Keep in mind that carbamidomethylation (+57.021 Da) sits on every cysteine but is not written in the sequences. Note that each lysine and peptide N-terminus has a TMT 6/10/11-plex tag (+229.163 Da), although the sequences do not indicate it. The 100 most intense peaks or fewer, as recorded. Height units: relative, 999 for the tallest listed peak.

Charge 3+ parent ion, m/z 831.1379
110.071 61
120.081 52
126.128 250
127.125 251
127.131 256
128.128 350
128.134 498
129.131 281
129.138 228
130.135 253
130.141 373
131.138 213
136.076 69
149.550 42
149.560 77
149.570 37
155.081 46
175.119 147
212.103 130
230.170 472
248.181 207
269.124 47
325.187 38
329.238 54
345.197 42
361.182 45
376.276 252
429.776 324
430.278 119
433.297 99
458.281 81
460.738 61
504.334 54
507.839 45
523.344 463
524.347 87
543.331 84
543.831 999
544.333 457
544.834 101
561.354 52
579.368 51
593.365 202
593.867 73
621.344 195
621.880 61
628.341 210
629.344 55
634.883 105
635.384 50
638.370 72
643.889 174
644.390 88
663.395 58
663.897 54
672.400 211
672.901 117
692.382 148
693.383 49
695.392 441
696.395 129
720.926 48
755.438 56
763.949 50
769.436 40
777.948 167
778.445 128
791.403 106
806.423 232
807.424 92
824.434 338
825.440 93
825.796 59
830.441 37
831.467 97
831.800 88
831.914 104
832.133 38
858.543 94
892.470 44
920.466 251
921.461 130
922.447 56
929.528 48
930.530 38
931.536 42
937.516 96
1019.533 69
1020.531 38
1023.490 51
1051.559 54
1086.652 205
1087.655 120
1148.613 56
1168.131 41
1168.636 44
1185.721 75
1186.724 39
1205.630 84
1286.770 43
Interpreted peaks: 376.276 is y1, 523.344 is y2, 638.370 is y3, 695.392 is y4, 824.434 is y5, 937.516 is y6, 1051.559 is y7, 1148.613 is y8, 1205.630 is y9, 329.238 is b1, 858.543 is b4, 429.776 is b4 2+, 1086.652 is b6, 543.831 is b6 2+, 1185.721 is b7, 593.365 is b7 2+, 1286.770 is b8, 643.889 is b8 2+, 672.400 is b9 2+, 720.926 is b10 2+, 777.948 is b11 2+, 621.344 is y3-NH3, 806.423 is y5-H2O, 634.883 is b8-H2O 2+, 663.395 is b9-H2O 2+, 769.436 is b11-NH3 2+, 155.081 is int(GP), 212.103 is int(PN), 269.124 is int(GPN), 325.187 is int(PNL), 120.081 is immonium F, 230.170 is whole tag, 126.128 is tag reporter, 127.125 is tag reporter, 127.131 is tag reporter, 128.128 is tag reporter, 128.134 is tag reporter, 129.131 is tag reporter, 129.138 is tag reporter, 130.135 is tag reporter, 130.141 is tag reporter, 131.138 is tag reporter, 430.278 is b4 2+ iso1, 524.347 is y2 iso1, 544.333 is b6 2+ iso1, 544.834 is b6 2+ iso2, 593.867 is b7 2+ iso1, 635.384 is b8-H2O 2+ iso1, 644.390 is b8 2+ iso1, 663.897 is b9-H2O 2+ iso1, 672.901 is b9 2+ iso1, 696.395 is y4 iso1, 778.445 is b11 2+ iso1, 807.424 is y5-H2O iso1, 825.440 is y5 iso1, 1087.655 is b6 iso1, 1186.724 is b7 iso1
Candidate peptides: {"VKGDLDVTGPNLEGDFK": "very strong"}
Monoisotopic mass: 2490.3938 Da | Share of listed intensity explained: 76% | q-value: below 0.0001 | Order taken from the database: K2-D4, L5-D6

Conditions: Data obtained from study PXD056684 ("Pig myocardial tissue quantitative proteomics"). Species of origin: Sus scrofa domesticus. The enzyme used for digestion was trypsin. Acquired on Orbitrap Fusion with HCD.